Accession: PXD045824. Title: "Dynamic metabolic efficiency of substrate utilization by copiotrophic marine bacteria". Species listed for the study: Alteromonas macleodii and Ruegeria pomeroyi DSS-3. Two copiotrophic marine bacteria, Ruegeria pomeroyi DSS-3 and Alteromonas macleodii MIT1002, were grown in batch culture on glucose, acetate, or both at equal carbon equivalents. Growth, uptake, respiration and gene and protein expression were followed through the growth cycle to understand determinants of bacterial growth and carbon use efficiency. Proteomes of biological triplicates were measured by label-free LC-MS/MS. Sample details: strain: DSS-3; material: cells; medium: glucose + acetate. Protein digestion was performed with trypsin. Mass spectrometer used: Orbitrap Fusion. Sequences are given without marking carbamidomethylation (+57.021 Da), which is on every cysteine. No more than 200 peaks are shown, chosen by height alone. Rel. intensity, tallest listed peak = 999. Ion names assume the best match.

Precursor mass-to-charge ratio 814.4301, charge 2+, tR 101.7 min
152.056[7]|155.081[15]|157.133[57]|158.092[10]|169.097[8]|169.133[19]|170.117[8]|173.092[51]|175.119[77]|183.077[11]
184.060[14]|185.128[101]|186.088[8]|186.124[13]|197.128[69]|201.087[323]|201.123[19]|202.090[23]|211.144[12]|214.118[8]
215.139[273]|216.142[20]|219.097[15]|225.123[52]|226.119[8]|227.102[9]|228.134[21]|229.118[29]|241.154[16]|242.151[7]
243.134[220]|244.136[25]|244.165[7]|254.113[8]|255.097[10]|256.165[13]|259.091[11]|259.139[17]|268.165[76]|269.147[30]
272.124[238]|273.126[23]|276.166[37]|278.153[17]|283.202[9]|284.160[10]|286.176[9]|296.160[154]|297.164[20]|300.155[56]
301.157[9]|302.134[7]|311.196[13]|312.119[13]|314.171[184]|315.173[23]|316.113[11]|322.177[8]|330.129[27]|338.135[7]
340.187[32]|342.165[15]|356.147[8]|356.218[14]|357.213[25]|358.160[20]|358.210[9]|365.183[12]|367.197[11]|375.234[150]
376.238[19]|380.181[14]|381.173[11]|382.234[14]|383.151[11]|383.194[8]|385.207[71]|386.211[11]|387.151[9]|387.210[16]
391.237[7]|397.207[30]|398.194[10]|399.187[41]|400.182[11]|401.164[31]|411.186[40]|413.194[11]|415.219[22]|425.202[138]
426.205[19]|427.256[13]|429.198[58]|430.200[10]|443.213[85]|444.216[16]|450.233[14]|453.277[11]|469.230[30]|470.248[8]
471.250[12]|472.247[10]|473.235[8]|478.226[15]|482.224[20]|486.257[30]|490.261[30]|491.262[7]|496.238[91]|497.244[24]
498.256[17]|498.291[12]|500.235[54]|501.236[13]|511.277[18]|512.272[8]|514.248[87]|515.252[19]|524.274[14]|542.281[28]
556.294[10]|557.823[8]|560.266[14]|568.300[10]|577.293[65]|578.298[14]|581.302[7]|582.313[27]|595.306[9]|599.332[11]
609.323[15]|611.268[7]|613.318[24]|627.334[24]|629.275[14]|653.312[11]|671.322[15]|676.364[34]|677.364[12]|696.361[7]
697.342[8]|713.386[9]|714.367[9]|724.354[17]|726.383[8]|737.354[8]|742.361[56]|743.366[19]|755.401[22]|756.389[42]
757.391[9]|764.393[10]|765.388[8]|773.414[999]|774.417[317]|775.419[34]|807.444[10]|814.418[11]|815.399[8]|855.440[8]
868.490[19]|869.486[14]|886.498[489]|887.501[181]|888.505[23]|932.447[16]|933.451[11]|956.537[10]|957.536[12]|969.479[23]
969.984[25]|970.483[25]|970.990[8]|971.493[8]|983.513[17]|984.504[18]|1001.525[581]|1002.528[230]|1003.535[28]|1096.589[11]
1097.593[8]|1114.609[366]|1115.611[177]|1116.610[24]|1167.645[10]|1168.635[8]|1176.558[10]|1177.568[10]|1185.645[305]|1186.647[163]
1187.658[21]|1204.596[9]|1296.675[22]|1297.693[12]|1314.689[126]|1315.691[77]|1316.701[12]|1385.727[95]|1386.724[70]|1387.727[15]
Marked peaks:
158.092: y(1)-NH3
169.133: PV-CO internal
173.092: AE-CO internal
175.119: y(1)
183.077: AE-H2O internal
197.128: PV internal
201.087: AE internal
201.123: VT internal
202.090: AE internal 13C
211.144: LP internal
215.139: a(2)
216.142: a(2) 13C
225.123: b(2)-H2O
229.118: LD internal
243.134: b(2)
244.136: b(2) 13C
254.113: AEA-H2O internal
259.139: y(2)-NH3
272.124: AEA internal
273.126: AEA internal 13C
276.166: y(2)
284.160: PVS internal
286.176: a(3)
296.160: b(3)-H2O
297.164: b(3)-H2O 13C
300.155: ALD internal
301.157: ALD internal 13C
302.134: VSD internal
314.171: b(3)
315.173: b(3) 13C
358.210: y(3)-NH3
375.234: y(3)
376.238: y(3) 13C
387.210: y(7)++
399.187: PVSD internal
415.219: a(4)
425.202: b(4)-H2O
426.205: b(4)-H2O 13C
429.198: EALD internal
430.200: EALD internal 13C
443.213: b(4)
444.216: b(4) 13C
472.247: y(4)-H2O
473.235: y(4)-NH3
486.257: a(5)
490.261: y(4)
491.262: y(4) 13C
496.238: b(5)-H2O
497.244: b(5)-H2O 13C
498.256: PVSDV internal
514.248: b(5)
515.252: b(5) 13C
560.266: y(5)-NH3
577.293: y(5)
578.298: y(5) 13C
609.323: b(6)-H2O
627.334: b(6)
676.364: y(6)
714.367: a(7)
724.354: b(7)-H2O
742.361: b(7)
743.366: b(7) 13C
755.401: y(7)-H2O
756.389: y(7)-NH3
757.391: y(7)-NH3 13C
773.414: y(7)
774.417: y(7) 13C
775.419: y(7) 13C2
855.440: b(8)
868.490: y(8)-H2O
869.486: y(8)-H2O 13C
886.498: y(8)
887.501: y(8) 13C
888.505: y(8) 13C2
983.513: y(9)-H2O
984.504: y(9)-NH3
1001.525: y(9)
1002.528: y(9) 13C
1003.535: y(9) 13C2
1096.589: y(10)-H2O
1097.593: y(10)-H2O 13C
1114.609: y(10)
1115.611: y(10) 13C
1116.610: y(10) 13C2
1167.645: y(11)-H2O
1185.645: y(11)
1186.647: y(11) 13C
1187.658: y(11) 13C2
1296.675: y(12)-H2O
1314.689: y(12)
1315.691: y(12) 13C
1316.701: y(12) 13C2
1385.727: y(13)
1386.724: y(13) 13C
1387.727: y(13) 13C2
Assignment: ELAEALDLPVSDVTR (confident)
Precursor mass error: -0.5 ppm; Explained intensity: 82%; Protein: Pyruvate, phosphate dikinase (ppdK, Q5LTQ4); Residues: 606-620; Species: Ruegeria pomeroyi; Observed mass: 1626.846 Da; Order taken from the database: E1-L2
Probable second peptide in the scan: LAAEDPSFRVETDIESGQTIMK [z=3] - b(2) 185.128, b(3) 256.165, y(2) 278.153, b(4) 385.207, y(3) 391.237, b(5) 500.235, y(6) 677.364, y(7) 764.393